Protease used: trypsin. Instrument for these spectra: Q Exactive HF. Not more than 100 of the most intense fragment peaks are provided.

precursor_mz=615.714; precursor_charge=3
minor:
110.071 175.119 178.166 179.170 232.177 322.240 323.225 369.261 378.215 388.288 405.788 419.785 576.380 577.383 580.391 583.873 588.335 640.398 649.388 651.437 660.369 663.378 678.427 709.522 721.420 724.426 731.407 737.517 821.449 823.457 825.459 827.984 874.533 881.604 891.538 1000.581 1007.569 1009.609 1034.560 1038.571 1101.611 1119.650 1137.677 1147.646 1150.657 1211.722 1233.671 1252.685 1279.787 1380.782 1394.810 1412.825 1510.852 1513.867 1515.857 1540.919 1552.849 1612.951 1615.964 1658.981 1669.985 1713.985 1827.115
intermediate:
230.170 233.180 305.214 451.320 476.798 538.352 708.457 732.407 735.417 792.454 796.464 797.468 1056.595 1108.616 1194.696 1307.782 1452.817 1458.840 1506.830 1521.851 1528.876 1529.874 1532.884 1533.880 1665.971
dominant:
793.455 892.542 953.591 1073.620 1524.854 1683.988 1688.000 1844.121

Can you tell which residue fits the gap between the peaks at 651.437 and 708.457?
A difference of 57.020 is observed; it matches glycine (G), residue mass 57.021.

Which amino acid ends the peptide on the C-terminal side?
That is lysine (K).

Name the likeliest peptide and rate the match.
(tmtpro)-K(tmtpro)TDPSGLSK(tmtpro)
Match probability: 99%

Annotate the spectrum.
tag ion (305.214) | b1^2 (369.261) | b2^2 (419.785) | y1 (451.320) | y2 (538.352) | y3 (651.437) | y4 (708.457) | a1 (709.522) | b1 (737.517) | y6-H2O (874.533) | y6 (892.542) | b3 (953.591) | y7 (1007.569) | y8 (1108.616) | b5 (1137.677) | b6 (1194.696) | a7 (1279.787) | b7 (1307.782) | b8 (1394.810)

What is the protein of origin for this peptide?
CD166 antigen (Alcam, O35112), residues 423 to 431.